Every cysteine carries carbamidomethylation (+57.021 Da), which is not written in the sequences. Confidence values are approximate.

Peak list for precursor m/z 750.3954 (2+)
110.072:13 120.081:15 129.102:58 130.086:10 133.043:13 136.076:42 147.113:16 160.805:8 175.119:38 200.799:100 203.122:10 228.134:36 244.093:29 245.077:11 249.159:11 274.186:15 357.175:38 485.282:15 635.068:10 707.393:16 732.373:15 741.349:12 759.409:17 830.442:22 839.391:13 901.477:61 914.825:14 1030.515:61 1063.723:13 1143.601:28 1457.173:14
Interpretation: INELEAANNALTAR 0.99
Modifications: none
Formula: C62H106N20O23
Precursor error: +1.5 ppm
Intensity explained: 39%
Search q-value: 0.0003
Source protein: Lamin-C isoform X1 (LOC413222, A0A7M7IPV2)
Position in protein: 320-333
Species: Apis mellifera
Fragment assignments:
1030.52 y10
901.48 y9
175.12 y1
357.18 b3
228.13 b2
1143.60 y11
830.44 y8
759.41 y7

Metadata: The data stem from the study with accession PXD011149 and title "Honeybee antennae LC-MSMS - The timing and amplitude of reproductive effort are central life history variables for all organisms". Sample organism: Apis mellifera. The study asks why honey bees selected for royal jelly production raise far more queens, focusing on sensory differences in nurse bees. Antennal proteomes of nurse bees from unselected Italian bees and royal jelly bees (3 colonies each) were compared by label-free quantification. Cleavage enzyme: trypsin. Data were collected on Q Exactive.